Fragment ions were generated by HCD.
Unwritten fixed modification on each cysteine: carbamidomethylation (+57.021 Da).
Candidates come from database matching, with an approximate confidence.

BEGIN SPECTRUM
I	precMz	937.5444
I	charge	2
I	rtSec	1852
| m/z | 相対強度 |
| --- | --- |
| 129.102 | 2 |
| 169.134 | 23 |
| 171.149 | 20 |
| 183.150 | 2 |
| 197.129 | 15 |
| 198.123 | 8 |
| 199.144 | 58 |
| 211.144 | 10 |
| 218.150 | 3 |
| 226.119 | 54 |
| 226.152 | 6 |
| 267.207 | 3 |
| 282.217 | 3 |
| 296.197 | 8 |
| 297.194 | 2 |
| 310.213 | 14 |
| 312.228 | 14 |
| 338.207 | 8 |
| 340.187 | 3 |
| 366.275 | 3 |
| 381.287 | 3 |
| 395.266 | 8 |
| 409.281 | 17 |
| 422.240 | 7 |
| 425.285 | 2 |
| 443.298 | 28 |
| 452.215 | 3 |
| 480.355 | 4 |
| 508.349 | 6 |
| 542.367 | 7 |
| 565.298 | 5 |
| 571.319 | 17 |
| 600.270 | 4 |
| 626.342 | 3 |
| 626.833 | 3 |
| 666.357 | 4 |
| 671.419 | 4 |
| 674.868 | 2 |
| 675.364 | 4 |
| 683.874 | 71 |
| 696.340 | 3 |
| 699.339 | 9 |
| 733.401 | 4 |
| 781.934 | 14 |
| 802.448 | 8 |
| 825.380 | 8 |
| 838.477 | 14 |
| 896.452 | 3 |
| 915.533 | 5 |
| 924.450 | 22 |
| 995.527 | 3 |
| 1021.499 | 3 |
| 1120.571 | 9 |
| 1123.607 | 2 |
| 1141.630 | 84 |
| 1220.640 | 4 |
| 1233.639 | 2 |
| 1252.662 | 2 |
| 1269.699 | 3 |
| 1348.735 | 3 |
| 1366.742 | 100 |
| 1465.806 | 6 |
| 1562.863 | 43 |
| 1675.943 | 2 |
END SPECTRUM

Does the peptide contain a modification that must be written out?
No, none to report.

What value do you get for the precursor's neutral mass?
The value is 1873.074 Da, the product of (m/z − 1.00728) and 2.

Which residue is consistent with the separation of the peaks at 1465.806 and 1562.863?
The residue matching the gap of 97.057 is proline (P), residue mass 97.053.

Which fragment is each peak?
{"y2": 218.150, "y4": 443.298, "y5": 542.367, "y7": 802.448, "y8": 915.533, "y10": 1141.630, "y10++": 571.319, "y11": 1269.699, "y12": 1366.742, "y12++": 683.874, "y13": 1465.806, "y13++": 733.401, "y14": 1562.863, "y14++": 781.934, "y15": 1675.943, "y15++": 838.477, "b2": 199.144, "b3": 312.228, "b4": 409.281, "b5": 508.349, "y1-H2O": 129.102, "y4-H2O": 425.285, "y11-NH3": 1252.662, "y11-H2O++": 626.342, "y11-NH3++": 626.833, "y12-H2O": 1348.735, "y12-H2O++": 674.868, "y12-NH3++": 675.364, "a2": 171.149, "a4": 381.287, "a5": 480.355, "internal-PV-CO": 169.134, "internal-LP-CO": 183.150, "internal-PV": 197.129, "internal-PQ-CO": 198.123, "internal-LP": 211.144, "internal-PQ": 226.119, "internal-PKA": 297.194, "internal-VLP": 310.213, "internal-PEI": 340.187, "internal-PVPQ": 422.240, "internal-PQPE": 452.215, "internal-PQPEI": 565.298, "internal-PEIME": 600.270, "internal-PQPEIM": 696.340, "internal-PEIMEV": 699.339}

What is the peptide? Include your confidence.
VVLPVPQPEIMEVPKAK - 99%

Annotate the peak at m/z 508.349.
m/z 508.349 is assigned as b5, that is, the first 5 residues (VVLPV), charge 1+.

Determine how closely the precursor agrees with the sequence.
The error is -0.2 ppm, given a calculated m/z of 937.5446.

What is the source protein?
Beta-casein (CSN2, P05814), residues 89 to 105.